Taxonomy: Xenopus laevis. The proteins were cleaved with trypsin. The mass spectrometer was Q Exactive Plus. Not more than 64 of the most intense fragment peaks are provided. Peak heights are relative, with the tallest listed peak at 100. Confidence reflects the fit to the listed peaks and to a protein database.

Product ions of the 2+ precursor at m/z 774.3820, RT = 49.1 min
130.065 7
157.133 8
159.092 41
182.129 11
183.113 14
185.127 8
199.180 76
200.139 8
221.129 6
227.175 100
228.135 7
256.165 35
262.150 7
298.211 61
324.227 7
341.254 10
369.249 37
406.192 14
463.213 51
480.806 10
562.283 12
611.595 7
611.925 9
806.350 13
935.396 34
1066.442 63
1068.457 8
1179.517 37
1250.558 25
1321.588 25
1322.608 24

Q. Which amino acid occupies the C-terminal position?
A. Residue: lysine (K).

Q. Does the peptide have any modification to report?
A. Modifications to report: none.

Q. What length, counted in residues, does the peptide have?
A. Peptide length = 15 residues.

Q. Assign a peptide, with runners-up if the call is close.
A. LLAALMEDEVGSGDK (0.99)

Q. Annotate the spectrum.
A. 406.192 -> y4 | 463.213 -> y5 | 562.283 -> y6 | 806.350 -> y8 | 935.396 -> y9 | 1066.442 -> y10 | 1179.517 -> y11 | 1250.558 -> y12 | 1321.588 -> y13 | 227.175 -> b2 | 298.211 -> b3 | 369.249 -> b4 | 199.180 -> a2 | 341.254 -> a4 | 157.133 -> int LA-CO | 185.127 -> int LA | 256.165 -> int LAA

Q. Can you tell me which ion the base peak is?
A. Ion b2 is the peak at m/z 227.175: the first 2 residues (LL), charge 1+.

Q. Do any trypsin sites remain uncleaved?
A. It has none.

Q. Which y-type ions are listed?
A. y4, y5, y6, y8, y9, y10, y11, y12 and y13.

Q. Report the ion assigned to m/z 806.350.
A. m/z 806.350 is y8: the last 8 residues (DEVGSGDK), charge 1+.